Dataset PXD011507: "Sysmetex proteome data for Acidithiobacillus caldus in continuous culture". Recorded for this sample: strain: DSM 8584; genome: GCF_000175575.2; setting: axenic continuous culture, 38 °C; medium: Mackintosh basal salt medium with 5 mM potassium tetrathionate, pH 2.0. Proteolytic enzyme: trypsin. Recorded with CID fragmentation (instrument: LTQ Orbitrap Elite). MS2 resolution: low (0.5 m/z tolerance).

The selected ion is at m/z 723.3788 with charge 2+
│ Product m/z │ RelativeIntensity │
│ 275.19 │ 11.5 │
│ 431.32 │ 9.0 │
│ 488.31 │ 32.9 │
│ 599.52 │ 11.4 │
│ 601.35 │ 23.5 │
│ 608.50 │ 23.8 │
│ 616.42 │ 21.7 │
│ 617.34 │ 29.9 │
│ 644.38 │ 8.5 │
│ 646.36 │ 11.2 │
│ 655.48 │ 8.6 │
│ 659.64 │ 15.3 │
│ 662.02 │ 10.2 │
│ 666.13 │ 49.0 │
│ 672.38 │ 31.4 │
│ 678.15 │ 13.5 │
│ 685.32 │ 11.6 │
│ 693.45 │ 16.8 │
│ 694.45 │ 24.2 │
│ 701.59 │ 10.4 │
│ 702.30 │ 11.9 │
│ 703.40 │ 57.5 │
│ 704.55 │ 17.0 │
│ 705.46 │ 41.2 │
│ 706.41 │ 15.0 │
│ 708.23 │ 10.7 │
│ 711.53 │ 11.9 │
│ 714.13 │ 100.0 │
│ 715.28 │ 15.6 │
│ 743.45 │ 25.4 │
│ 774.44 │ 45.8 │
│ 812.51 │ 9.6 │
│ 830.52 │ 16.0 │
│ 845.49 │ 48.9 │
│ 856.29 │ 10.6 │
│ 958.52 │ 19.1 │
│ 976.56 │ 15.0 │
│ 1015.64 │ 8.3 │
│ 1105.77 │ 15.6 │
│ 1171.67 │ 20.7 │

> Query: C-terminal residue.
Lysine, written K.

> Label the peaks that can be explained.
y3 +GAK at 275.19, y5 +GV at 431.32, y6 +G at 488.31, y7 +Q at 616.42, y8 +S at 703.40, y9 +A at 774.44, y10 +A at 845.49, y11 +M at 976.56, y13 2+ +QE at 617.34, b5 at 601.35, b6 +A at 672.38, b7 +A at 743.45, b8 +S at 830.52, b9 +Q at 958.52, b10 +G at 1015.64, b12 +GV at 1171.67, y13-H2O 2+ at 608.50, b6-NH3 at 655.48, b8-H2O at 812.51, a6 at 644.38, p-H2O 2+ at 714.13, y8 13C at 704.55

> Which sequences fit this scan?
#1 VLQEMAASQGGVGAK [99%]

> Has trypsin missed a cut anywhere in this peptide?
Zero missed sites.

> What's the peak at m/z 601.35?
Identity of m/z 601.35: b5 - the first 5 residues (VLQEM), charge 1+.

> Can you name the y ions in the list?
y3, y5, y6, y7, y8, y9, y10, y11 and y13.

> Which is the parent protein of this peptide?
Bifunctional purine biosynthesis protein PurH (purH, A0A1E7YPZ7), residues 155 to 169.